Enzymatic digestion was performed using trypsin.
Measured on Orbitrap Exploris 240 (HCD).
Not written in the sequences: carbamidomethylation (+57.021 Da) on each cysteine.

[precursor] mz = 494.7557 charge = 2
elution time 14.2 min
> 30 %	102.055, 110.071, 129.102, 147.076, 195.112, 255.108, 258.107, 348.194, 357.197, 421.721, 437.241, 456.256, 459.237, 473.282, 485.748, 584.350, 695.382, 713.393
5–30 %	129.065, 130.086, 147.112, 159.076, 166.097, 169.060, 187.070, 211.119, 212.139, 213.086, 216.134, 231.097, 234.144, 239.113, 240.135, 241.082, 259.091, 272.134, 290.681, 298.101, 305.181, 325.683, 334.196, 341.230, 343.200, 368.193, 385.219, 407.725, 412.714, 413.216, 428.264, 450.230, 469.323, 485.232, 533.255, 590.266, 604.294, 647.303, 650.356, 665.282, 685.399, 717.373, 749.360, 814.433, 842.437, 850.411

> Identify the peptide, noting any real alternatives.
DRIAKEEGA
How sure: very strong
Runners-up: -

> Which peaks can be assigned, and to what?
147.08 = y2 | 533.26 = y5 | 604.29 = y6 | 717.37 = y7 | 437.24 = y8^2+ | 272.13 = b2 | 385.22 = b3 | 456.26 = b4 | 584.35 = b5 | 713.39 = b6 | 357.20 = b6^2+ | 842.44 = b7 | 421.72 = b7^2+ | 450.23 = b8^2+ | 129.07 = y2-H2O | 258.11 = y3-H2O | 255.11 = b2-NH3 | 368.19 = b3-NH3 | 695.38 = b6-H2O | 348.19 = b6-H2O^2+ | 412.71 = b7-H2O^2+ | 428.26 = a4 | 685.40 = a6 | 485.75 = precursor-H2O^2+ | 159.08 = internal EG-CO | 169.06 = internal EG-H2O | 187.07 = internal EG | 231.10 = internal EE-CO | 241.08 = internal EE-H2O | 259.09 = internal EE | 341.23 = internal RIA | 469.32 = internal RIAK | 102.06 = immonium E | 413.22 = b7-H2O^2+ M+1